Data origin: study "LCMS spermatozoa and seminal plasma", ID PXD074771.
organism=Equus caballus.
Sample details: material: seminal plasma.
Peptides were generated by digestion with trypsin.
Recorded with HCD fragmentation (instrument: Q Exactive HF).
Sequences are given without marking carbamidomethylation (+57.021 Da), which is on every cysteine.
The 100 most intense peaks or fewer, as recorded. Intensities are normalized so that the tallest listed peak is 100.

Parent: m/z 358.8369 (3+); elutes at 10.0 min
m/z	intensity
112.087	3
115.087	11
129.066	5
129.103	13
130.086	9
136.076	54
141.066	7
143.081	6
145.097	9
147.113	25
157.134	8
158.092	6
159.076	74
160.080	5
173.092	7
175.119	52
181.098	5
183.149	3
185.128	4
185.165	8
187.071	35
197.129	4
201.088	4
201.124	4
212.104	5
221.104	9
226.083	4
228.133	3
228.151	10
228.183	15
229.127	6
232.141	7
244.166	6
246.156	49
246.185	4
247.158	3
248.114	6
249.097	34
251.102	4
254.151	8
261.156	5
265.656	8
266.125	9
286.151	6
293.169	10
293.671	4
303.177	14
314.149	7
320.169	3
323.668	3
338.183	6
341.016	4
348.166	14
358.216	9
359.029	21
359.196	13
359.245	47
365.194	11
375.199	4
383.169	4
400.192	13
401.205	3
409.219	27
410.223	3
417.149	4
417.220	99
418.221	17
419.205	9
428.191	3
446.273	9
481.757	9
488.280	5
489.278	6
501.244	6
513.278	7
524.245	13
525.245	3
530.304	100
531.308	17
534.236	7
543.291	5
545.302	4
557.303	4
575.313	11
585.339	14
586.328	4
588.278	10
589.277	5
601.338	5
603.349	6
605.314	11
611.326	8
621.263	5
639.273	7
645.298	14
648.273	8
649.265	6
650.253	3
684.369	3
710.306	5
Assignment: QHVADDYAR, probability 99%
Modified residues: none
Calculated mass: 1073.4890 Da
Precursor mass error: -0.1 ppm
Bond coverage: 7 of 8
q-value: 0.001
Protein match: Alpha-mannosidase (MAN2B1, A0A3Q2L4I6)
Taxon: Equus caballus
Measured neutral mass: 1073.489 Da
Order not fixed by the main ion series: Q1-H2
Interpreted peaks: 112.087 (Imm-R-NH3), 136.076 (Imm-Y), 158.092 (y1-NH3), 175.119 (y1), 229.127 (y2-NH3), 246.156 (y2), 247.158 (y2 isotope), 248.114 (b2-H2O), 249.097 (b2-NH3), 266.125 (b2), 348.166 (b3-NH3), 365.194 (b3), 409.219 (y3), 410.223 (y3 isotope), 419.205 (b4-NH3), 524.245 (y4), 525.245 (y4 isotope), 534.236 (b5-NH3), 621.263 (y5-H2O), 639.273 (y5), 648.273 (b6-H2O), 710.306 (y6)